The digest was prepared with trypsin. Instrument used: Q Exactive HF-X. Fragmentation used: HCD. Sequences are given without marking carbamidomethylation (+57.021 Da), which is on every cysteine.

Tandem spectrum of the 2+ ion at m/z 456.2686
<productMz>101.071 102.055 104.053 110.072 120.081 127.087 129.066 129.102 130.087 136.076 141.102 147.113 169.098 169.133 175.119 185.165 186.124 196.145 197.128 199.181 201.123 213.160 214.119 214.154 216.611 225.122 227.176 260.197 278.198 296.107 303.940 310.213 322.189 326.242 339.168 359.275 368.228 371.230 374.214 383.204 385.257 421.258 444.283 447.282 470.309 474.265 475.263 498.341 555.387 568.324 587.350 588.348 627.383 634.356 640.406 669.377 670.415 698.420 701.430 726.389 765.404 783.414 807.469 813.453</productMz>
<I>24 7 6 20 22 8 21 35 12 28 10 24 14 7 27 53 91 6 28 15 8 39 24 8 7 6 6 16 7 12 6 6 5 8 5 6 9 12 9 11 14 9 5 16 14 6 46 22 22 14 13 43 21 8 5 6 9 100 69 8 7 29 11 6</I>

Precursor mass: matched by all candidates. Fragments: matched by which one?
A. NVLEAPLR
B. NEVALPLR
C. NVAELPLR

Final answer: C, NVAELPLR. Number of matched b and y ions: 4 for A, 3 for B and 6 for C.

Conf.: very high, 99%
Ion assignments: y6 (698.420), a2 (186.124), y1 (175.119), b2 (214.119), y4 (498.341), y5 (627.383), y3 (385.257), y3-NH3 (368.228), imm. E (102.055)